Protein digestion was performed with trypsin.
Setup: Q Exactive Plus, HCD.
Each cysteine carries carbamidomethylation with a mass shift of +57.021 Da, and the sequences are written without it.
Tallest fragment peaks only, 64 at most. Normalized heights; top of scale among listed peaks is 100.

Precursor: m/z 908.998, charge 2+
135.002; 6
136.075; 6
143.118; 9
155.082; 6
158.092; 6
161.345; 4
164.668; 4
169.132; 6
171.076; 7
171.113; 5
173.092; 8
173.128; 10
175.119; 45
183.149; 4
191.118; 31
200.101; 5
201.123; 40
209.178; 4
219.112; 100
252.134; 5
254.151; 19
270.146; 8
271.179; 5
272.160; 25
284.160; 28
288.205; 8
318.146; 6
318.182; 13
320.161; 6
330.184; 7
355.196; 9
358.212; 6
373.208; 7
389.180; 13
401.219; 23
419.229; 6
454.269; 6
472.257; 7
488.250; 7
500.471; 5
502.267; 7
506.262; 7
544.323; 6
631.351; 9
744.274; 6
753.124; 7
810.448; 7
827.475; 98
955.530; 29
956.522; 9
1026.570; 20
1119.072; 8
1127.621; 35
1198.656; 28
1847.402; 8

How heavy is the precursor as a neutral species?
The value is 1815.981 Da, the product of (m/z − 1.00728) and 2.

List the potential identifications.
FAVTSLATAQPVSGAQIR
Match probability: 99%

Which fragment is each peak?
* 175.119 = y1
* 288.205 = y2
* 544.323 = y5
* 631.351 = y6
* 827.475 = y8
* 955.530 = y9
* 1026.570 = y10
* 1127.621 = y11
* 1198.656 = y12
* 219.112 = b2
* 318.182 = b3
* 419.229 = b4
* 506.262 = b5
* 158.092 = y1-NH3
* 271.179 = y2-NH3
* 810.448 = y8-NH3
* 401.219 = b4-H2O
* 488.250 = b5-H2O
* 191.118 = a2
* 143.118 = internal-AV-CO
* 155.082 = internal-AT-H2O
* 171.113 = internal-AV
* 173.092 = internal-AT
* 173.128 = internal-VT-CO
* 200.101 = internal-AQ
* 201.123 = internal-VT
* 254.151 = internal-AVT-H2O
* 272.160 = internal-AVT
* 284.160 = internal-PVS
* 373.208 = internal-TSLA

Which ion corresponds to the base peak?
That peak, m/z 219.112, is b2: the first 2 residues (FA), charge 1+.

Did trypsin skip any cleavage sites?
No site was missed.